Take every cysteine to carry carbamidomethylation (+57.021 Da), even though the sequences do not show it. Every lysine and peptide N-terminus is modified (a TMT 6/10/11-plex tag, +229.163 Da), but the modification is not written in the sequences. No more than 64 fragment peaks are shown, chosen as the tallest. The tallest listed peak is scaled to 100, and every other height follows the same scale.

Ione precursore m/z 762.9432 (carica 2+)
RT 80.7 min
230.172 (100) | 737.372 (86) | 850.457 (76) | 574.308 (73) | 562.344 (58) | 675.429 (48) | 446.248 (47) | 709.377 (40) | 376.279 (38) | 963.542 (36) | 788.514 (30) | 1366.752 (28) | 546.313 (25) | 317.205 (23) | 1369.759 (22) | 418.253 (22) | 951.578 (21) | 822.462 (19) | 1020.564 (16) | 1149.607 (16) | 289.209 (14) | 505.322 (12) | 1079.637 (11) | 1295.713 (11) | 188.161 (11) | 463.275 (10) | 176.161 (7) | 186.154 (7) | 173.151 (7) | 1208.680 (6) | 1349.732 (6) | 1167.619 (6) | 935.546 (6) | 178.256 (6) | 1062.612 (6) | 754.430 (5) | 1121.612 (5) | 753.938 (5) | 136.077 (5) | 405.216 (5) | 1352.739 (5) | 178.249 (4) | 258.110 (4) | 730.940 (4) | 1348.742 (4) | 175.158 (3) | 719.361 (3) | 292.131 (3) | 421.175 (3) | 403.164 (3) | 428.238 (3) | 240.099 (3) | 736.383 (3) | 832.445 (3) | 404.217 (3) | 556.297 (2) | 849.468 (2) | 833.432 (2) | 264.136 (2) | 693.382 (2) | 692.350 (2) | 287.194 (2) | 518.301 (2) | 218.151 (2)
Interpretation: SEQYLLGEK, 0.99
Modified residues: only the fixed ones
Chemical formula: C63[13C]8H115N13[15N]2O21
Calculated mass: 1523.8601 Da
Bond coverage: 8 of 8
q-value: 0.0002
Species: Desulfitobacterium hafniense
Precursor neutral mass: 1523.872 Da
Ion assignments: Imm-Y = 136.077, intact tag = 230.172, int EQ-18 = 240.099, int EQ = 258.110, int QY-28 = 264.136, a1 = 289.209, int QY = 292.131, b1 = 317.205, y1 = 376.279, int EQY-18 = 403.164, int QYL = 405.216, a2 = 418.253, int EQY = 421.175, b2-18 = 428.238, b2 = 446.248, y2 = 505.322, int QYLL = 518.301, a3 = 546.313, b3-18 = 556.297, y3 = 562.344, b3 = 574.308, y4 = 675.429, a4 = 709.377, b4-18 = 719.361, b4 = 737.372, prec-18^2 = 753.938, prec-17^2 = 754.430, y5 = 788.514, a5 = 822.462, b5-18 = 832.445, b5-17 = 833.432, b5 = 850.457, a6 = 935.546, y6 = 951.578, b6 = 963.542, b7 = 1020.564, y7-17 = 1062.612, y7 = 1079.637, a8 = 1121.612, b8 = 1149.607, y8 = 1208.680

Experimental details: Sampled organism(s): Desulfitobacterium hafniense DCB-2. Sample conditions: strain: DCB-2; material: cells; extract: OFF-Gel peptide fraction; fraction: 02. Proteins were digested with trypsin. Tandem mass spectra were obtained on Orbitrap Fusion Lumos by means of HCD fragmentation.